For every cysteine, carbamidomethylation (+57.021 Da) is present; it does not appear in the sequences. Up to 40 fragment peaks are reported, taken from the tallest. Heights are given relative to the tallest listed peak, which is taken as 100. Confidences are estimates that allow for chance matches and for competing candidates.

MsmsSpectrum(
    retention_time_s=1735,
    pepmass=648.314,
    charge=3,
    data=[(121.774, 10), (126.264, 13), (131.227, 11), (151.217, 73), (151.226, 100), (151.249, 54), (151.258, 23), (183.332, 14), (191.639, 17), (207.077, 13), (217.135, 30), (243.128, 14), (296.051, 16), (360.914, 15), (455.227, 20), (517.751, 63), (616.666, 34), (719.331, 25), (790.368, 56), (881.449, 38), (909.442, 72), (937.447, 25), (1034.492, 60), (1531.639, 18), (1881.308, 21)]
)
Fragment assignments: y6 at 719.331; y7 +A at 790.368; y8 +F at 937.447; y9 +P at 1034.492; y9^2 at 517.751; b9 at 909.442; b9^2 at 455.227; a9 at 881.449
Best hit: ATREEPPGAPFAENTAER (0.60)

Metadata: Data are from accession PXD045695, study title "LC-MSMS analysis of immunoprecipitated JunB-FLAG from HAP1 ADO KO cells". The biological material was derived from Homo sapiens. The study asks whether N-terminal cysteine proteins are acetylated by NatA or oxidised by the oxygen-sensing enzyme ADO. Here, FLAG-tagged JunB was immunoprecipitated from ADO knockout HAP1 cells treated with control siRNA or siRNA against NAA10 or NAA20, with two biological replicates each. The JunB N-terminal acetylation status was then determined by LC-MS/MS. The sample: strain: HAP1; material: cells; genotype: ADO knockout, transfected with JUNB-FLAG plasmid; health: chronic myelogenous leukemia derived cell line; treatment: non-targeting control siRNA; dose: 25 nM siRNA; medium: IMDM; extract: JUNB-FLAG immunoprecipitation (Flag-Trap), Arg-C digest. Data were collected with HCD fragmentation on Orbitrap Eclipse.